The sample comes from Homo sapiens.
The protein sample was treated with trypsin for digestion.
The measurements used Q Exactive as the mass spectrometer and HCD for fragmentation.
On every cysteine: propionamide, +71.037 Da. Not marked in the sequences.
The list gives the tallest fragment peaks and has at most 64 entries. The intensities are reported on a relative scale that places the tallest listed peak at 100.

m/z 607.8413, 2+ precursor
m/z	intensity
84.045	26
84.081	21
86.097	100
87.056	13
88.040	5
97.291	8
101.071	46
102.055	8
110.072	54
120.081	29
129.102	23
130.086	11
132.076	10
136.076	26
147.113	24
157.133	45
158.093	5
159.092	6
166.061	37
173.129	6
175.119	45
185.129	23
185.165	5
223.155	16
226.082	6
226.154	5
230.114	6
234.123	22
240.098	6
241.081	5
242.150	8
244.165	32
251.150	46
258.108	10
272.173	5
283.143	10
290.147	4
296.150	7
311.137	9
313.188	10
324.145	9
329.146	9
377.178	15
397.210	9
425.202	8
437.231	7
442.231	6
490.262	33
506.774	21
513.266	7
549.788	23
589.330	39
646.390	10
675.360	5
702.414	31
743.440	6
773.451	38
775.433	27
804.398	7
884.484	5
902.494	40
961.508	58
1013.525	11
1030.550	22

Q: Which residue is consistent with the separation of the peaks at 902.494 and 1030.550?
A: Measured gap 128.056 versus residue mass 128.059: a match to glutamine (Q).

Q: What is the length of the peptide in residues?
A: Length: 11 residues.

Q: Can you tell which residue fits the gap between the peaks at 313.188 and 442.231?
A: Peak-to-peak difference 129.043; matches glutamate (E), residue mass 129.043.

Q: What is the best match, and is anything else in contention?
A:
- ALQEALVLSDR [99%]

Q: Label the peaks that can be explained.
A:
86.097 Imm-L/I
101.071 Imm-Q
175.119 y1
157.133 a2
902.494 y8
589.330 y5
773.451 y7
490.262 y4
702.414 y6
84.045 Imm-E-H2O
185.129 b2
1030.550 y9
506.774 y9-H2O²⁺
377.178 y3
1013.525 y9-NH3
258.108 int(QE)
313.188 b3
311.137 int(QEA-H2O)
329.146 int(QEA)
242.150 int(LQ)
102.055 Imm-E
425.202 b4-NH3
513.266 b5
442.231 b4
240.098 int(QE-H2O)
230.114 int(QE-CO)
884.484 y8-H2O
158.093 y1-NH3
88.040 Imm-D
290.147 y2

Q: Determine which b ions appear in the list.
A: b2, b3, b4 and b5.

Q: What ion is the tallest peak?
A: m/z 86.097 is due to Imm-L/I, that is, the immonium ion of leucine or isoleucine.

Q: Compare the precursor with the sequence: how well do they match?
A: The error is +1.1 ppm relative to the theoretical m/z of 607.8406.